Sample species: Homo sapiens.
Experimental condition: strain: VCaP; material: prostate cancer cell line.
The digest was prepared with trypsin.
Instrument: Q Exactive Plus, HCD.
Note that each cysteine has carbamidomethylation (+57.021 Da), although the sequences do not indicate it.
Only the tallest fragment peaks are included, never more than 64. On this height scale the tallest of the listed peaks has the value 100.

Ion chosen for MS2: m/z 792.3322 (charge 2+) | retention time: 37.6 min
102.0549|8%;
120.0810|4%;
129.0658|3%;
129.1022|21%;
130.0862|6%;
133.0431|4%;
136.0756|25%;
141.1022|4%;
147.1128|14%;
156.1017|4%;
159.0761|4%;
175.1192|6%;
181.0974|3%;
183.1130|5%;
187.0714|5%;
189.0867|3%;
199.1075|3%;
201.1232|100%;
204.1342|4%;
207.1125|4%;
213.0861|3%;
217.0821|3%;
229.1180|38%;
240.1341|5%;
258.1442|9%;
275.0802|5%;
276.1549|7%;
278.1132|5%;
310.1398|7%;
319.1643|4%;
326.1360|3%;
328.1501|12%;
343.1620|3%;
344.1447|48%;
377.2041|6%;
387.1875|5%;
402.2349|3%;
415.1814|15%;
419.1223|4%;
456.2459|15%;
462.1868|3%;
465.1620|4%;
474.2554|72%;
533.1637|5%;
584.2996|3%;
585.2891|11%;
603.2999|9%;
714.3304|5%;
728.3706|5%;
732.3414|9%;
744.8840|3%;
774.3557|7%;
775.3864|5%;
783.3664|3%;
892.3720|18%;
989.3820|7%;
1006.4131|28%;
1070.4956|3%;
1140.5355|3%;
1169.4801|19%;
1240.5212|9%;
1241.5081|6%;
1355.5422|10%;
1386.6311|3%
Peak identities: E immonium = 102.0549, y1-18 = 129.1022, y1-17 = 130.0862, C(cam) immonium = 133.0431, Y immonium = 136.0756, y1 = 147.1128, int N[Deamidated]A-28 = 159.0761, int PT-18 = 181.0974, int N[Deamidated]A = 187.0714, int PT = 199.1075, a2 = 201.1232, b2 = 229.1180, y2-18 = 258.1442, int NC = 275.0802, y2 = 276.1549, int YN = 278.1132, int EPT-18 = 310.1398, b3-18 = 326.1360, int EPT = 328.1501, b3 = 344.1447, y3 = 377.2041, a4 = 387.1875, b4 = 415.1814, int CEE = 419.1223, y4-18 = 456.2459, y4 = 474.2554, int NCEE = 533.1637, y5-18 = 585.2891, y5 = 603.2999, y6-18 = 714.3304, y6 = 732.3414, y7 = 892.3720, y8-17 = 989.3820, y8 = 1006.4131, y9 = 1169.4801, y10 = 1240.5212, y11 = 1355.5422
Matches:
- DIN[Deamidated]AYNCEEPTEK - 0.99
Molecular formula: C65H98N16O28S; Theoretical neutral mass: 1582.6457 Da; Precursor mass error: +2.6 ppm; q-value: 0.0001; Observed mass: 1582.650 Da; Stretches of unproven order: D1-I2